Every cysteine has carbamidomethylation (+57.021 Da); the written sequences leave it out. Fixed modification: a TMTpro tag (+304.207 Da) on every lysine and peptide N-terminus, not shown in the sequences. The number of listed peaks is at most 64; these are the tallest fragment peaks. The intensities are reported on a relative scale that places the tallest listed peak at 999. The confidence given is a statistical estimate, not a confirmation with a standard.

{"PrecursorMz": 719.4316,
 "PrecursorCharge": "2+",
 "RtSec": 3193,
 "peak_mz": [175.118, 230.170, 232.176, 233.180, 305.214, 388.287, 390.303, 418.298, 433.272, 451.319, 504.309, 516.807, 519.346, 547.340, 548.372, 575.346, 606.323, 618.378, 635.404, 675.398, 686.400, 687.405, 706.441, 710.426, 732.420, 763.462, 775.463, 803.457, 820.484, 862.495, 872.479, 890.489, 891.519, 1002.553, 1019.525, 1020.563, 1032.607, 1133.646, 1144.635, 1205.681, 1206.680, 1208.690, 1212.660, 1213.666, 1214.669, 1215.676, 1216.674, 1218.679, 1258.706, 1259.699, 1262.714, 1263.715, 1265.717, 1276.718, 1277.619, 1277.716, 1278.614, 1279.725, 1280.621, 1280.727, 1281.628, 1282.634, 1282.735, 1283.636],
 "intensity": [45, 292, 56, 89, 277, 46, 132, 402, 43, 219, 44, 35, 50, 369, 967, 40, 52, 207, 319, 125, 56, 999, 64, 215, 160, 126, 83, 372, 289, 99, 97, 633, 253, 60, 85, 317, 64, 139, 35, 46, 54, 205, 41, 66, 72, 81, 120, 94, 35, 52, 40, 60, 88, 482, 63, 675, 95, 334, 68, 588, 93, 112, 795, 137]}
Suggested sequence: LEAGGASPK
Conf.: 0.99
Mods: only the fixed ones
Calculated monoisotopic mass: 1436.8484 Da
Observed mass: 1436.849 Da
Residues the ladder does not order: none
What each peak is:
451.319 → y1
548.372 → y2
635.404 → y3
706.441 → y4
763.462 → y5
820.484 → y6
891.519 → y7
1020.563 → y8
418.298 → b1
547.340 → b2
618.378 → b3
675.398 → b4
732.420 → b5
803.457 → b6
890.489 → b7
1002.553 → y8-18
872.479 → b7-18
390.303 → a1
519.346 → a2
775.463 → a6
862.495 → a7
710.426 → p-18^2
305.214 → cleaved tag

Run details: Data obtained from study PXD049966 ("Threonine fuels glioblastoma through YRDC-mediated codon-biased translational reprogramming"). The sample comes from Homo sapiens. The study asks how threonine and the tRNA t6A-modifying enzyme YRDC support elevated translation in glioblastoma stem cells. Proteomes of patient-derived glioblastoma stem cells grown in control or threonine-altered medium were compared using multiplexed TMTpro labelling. Cell pellets lysed in NP-40 buffer with protease and phosphatase inhibitors; 50 µg protein trypsin-digested, TMTpro labelled, fractionated, and analysed on an Orbitrap Fusion Lumos with MS2 acquisition. Recorded for this sample: strain: GSC456; material: glioblastoma stem cells; health: glioblastoma; fraction: 04. Cleavage enzyme: trypsin. Instrument = Orbitrap Fusion Lumos; fragmentation = HCD.